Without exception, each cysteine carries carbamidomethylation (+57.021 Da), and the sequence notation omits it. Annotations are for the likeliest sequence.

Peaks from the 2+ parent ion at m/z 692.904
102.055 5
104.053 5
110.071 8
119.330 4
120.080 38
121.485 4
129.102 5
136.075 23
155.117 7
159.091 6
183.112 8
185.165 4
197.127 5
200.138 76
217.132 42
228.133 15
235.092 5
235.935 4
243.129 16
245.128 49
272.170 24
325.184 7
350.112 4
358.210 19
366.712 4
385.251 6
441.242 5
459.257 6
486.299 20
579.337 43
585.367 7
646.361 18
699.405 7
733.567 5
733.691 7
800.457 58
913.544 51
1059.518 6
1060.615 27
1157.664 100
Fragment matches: 120.080 imm F, 200.138 a2, 217.132 int. PF-CO, 228.133 b2, 245.128 int. PF, 272.170 y2, 325.184 b3, 358.210 int. LPF, 385.251 y3, 459.257 int. PFLT, 486.299 y4, 579.337 y10++, 585.367 y5, 699.405 y6, 800.457 y7, 913.544 y8, 1060.615 y9, 1157.664 y10
Proposed peptide: NLPFLTNVTLPR (prob. 99%)
PTMs: none | Theoretical neutral mass: 1383.7874 Da | Intensity explained: 79% | Cleavages seen: 9 of 11 | Source protein: Acyl-CoA:lysophosphatidylglycerol acyltransferase 1 (LPGAT1, Q92604) | Position in protein: 203-214 | Species: Homo sapiens | Measured neutral mass: 1383.793 Da

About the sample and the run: Origin (species): Homo sapiens. Sample details: strain: HCA2-hTert; material: primary fibroblasts; genotype: wild type; treatment: heavy SILAC labeling (13C6 Arg, 13C6 Lys); time: 4 days of labeling; medium: SILAC MEM with 15% dialyzed FBS; setting: confluent quiescent culture; fraction: 8. Fragmentation mode: HCD.